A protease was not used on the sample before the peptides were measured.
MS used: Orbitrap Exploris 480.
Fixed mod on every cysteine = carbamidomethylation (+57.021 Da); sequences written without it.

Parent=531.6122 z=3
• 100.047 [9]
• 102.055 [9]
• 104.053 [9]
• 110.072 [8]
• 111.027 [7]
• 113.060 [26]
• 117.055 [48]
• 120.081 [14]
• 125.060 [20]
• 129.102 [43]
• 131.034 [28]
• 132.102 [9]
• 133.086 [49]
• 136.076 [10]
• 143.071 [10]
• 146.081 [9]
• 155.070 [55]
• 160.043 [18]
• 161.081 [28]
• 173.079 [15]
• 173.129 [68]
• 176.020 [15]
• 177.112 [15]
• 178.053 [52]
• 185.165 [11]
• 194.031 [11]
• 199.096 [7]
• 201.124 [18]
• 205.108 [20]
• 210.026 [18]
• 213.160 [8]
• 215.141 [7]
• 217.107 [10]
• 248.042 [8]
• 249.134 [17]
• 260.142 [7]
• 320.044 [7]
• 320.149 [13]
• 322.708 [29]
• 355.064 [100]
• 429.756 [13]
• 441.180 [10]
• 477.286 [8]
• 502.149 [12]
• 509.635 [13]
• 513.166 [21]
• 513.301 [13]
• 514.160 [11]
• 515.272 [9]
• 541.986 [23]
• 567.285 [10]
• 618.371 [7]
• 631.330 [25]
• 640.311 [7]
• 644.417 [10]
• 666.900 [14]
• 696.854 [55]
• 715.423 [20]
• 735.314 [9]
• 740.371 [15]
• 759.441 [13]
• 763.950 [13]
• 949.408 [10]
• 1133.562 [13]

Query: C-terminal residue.
Residue: leucine or isoleucine (L/I).

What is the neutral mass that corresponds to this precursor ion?
The calculation (m/z − 1.00728) × 3 returns 1591.815 Da.

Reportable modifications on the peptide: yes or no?
No, there is none to report.

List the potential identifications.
{"SIMKCDVDIRKDL": "almost certain, 99%"}

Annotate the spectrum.
- imm. M, 104.053
- y1, 132.102
- a2, 173.129
- b2, 201.124
- y5++, 322.708
- y7++, 429.756
- y9++, 567.285
- y10++, 631.330
- y5, 644.417
- y11++, 696.854
- b6, 735.314
- y6, 759.441
- b8, 949.408
- y9, 1133.562